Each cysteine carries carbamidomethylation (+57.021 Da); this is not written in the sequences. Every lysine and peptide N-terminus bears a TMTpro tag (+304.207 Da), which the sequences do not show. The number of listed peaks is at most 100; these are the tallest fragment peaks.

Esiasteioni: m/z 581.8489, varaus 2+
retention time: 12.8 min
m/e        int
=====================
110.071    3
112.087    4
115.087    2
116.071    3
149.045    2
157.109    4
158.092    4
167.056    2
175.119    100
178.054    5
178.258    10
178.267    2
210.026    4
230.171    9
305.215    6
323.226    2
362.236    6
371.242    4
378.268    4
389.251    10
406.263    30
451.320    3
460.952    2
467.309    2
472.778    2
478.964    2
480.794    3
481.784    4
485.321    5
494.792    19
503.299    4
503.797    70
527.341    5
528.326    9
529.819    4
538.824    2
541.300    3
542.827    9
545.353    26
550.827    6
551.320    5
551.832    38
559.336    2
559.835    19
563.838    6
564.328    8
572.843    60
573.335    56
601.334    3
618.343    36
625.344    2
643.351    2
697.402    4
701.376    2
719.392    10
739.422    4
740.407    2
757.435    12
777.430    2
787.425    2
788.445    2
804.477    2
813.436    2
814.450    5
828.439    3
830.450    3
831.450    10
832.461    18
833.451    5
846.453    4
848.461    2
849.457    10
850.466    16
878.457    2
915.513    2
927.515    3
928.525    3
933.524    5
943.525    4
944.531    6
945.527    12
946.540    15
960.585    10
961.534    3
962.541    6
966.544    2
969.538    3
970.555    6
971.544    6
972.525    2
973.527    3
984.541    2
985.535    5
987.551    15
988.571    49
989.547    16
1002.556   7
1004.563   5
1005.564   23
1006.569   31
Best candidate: TPDTIRR, probability 80%
Ion assignments:
112.087  R-17 immonium
157.109  y1-18
158.092  y1-17
175.119  y1
305.215  whole tag
371.242  TIR internal
378.268  a1
406.263  b1
494.792  b6^2+
527.341  y4-18
528.326  y4-17
545.353  y4
572.843  precursor-18^2+
573.335  precursor-17^2+
618.343  b3
643.351  y5-17
701.376  b4-18
719.392  b4
739.422  y6-18
740.407  y6-17
757.435  y6
960.585  a6
971.544  b6-17
988.571  b6

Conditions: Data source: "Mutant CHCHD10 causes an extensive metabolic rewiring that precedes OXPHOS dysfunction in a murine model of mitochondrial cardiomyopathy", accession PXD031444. Taxon: Mus musculus. Sample conditions: material: heart. The proteins were cleaved with trypsin. The instrument was Orbitrap Fusion Lumos, and the fragmentation method was HCD.